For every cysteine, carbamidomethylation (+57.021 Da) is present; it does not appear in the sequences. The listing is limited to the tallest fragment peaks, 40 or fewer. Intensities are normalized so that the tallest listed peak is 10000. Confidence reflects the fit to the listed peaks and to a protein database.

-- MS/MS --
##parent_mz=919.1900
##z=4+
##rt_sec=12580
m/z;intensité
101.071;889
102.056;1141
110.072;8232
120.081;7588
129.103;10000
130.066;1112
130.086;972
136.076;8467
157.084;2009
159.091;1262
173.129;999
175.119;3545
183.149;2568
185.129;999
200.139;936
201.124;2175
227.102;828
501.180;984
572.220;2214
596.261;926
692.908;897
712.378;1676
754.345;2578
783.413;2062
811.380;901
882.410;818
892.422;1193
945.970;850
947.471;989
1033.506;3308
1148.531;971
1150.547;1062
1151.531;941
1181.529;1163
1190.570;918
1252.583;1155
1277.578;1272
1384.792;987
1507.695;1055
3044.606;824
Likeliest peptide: KVEQCRDEYLADLYHFVTKEDSYANYFIR with an M+1 precursor
Confidence: strong, 90%
Next best: none found
Elemental formula: C166H242N42O51S | Monoisotopic mass: 3671.7355 Da | Share of listed intensity explained: 59% | Bonds covered: 8 of 28 | Observed mass: 3672.731 Da (M+1 peak) | Residues whose order the peaks leave open: K1-D12, L13-Y14, H15-K19, S22-Y23, N25-I28
Explained peaks: 175.119 -> y(1), 712.378 -> y(5), 783.413 -> y(6), 1033.506 -> y(8), 1148.531 -> y(9), 1277.578 -> y(10), 1507.695 -> b(12), 754.345 -> b(12)++, 892.422 -> b(14)++, 596.261 -> b(9)-NH3++, 173.129 -> internal VT-CO, 185.129 -> internal LA, 201.124 -> internal VT, 101.071 -> Q immonium, 102.056 -> E immonium, 110.072 -> H immonium, 120.081 -> F immonium, 136.076 -> Y immonium

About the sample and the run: The sample material stems from Homo sapiens. Conditions of this sample: material: peripheral blood mononuclear cells; treatment: untreated control; extract: cytoplasmic proteins; method: LC-MS/MS, Q Exactive. The protease here was trypsin. Fragmentation type: HCD.